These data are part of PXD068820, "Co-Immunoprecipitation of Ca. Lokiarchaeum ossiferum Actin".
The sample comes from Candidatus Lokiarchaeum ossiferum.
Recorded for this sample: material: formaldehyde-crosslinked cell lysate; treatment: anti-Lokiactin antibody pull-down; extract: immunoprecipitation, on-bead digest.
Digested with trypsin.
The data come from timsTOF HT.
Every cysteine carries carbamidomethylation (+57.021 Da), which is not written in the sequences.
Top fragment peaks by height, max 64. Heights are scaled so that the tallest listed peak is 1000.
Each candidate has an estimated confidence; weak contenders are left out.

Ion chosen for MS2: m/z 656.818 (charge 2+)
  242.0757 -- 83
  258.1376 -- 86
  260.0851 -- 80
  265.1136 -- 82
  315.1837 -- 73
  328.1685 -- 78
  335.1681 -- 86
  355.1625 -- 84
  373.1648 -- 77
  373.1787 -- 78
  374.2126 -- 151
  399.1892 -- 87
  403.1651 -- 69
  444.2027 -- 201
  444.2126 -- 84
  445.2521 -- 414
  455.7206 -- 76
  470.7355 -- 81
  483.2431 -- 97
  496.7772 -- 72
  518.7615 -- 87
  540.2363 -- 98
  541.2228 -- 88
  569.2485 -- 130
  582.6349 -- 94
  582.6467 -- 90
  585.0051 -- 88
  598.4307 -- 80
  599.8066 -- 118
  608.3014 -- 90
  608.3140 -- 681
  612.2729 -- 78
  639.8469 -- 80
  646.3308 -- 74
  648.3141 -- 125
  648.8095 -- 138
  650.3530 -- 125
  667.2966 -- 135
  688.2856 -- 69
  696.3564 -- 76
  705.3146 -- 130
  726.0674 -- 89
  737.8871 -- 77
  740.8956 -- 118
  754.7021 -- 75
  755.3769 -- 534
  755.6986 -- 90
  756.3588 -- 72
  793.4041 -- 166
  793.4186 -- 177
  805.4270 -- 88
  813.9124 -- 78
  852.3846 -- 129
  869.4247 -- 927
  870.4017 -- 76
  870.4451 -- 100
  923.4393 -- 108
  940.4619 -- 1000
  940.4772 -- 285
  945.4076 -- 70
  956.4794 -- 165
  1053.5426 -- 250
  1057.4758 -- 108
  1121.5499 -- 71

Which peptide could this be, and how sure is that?
DGSLANFYAAGAR
Probability: 99%

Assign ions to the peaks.
242.0757 is b3-H2O | 260.0851 is b3 | 355.1625 is b4-H2O | 373.1787 is b4 | 374.2126 is y4 | 444.2126 is b5 | 445.2521 is y5 | 470.7355 is y9²⁺ | 518.7615 is y10-NH3²⁺ | 540.2363 is b6-H2O | 541.2228 is b6-NH3 | 608.3140 is y6 | 648.3141 is precursor-NH3²⁺ | 688.2856 is b7-NH3 | 705.3146 is b7 | 755.3769 is y7 | 852.3846 is y8-NH3 | 869.4247 is y8 | 923.4393 is y9-NH3 | 940.4619 is y9 | 1053.5426 is y10

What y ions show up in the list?
y4, y5, y6, y7, y8, y9 and y10.